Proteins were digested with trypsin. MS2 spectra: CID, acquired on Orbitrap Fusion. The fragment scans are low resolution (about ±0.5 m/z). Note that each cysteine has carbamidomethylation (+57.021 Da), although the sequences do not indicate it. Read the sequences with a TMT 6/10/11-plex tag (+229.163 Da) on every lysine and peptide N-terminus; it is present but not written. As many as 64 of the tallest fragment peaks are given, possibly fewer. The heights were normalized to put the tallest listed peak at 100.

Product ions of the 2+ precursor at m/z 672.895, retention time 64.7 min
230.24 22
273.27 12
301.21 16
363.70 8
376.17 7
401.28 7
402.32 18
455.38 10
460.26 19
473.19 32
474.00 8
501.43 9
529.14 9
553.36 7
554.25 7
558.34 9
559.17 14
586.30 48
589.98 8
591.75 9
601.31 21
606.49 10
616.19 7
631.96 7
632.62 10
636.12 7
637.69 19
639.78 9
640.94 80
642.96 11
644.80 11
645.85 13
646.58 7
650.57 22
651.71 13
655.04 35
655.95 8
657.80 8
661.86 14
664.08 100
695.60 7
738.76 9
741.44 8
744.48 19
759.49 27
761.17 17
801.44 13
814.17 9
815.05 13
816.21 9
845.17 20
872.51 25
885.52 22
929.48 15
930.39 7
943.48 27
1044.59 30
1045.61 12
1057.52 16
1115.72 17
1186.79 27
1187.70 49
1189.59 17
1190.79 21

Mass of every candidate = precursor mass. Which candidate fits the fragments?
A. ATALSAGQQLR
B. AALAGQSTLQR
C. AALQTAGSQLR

A, ATALSAGQQLR. b and y ions matched: 13 for A, 4 for B and 4 for C.

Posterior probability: 0.99
Fragment ions: {"precursor-H2O++": 664.08, "b4": 586.30, "b3": 473.19, "y10": 1044.59, "y9": 943.48, "y7": 759.49, "y8": 872.51, "y5": 601.31, "b6": 744.48, "b2": 402.32, "b9": 1057.52, "b1": 301.21, "b8": 929.48, "b7": 801.44, "y10 13C": 1045.61, "a1": 273.27, "a4": 558.34, "y7-H2O": 741.44, "b3 13C": 474.00, "b8 13C": 930.39}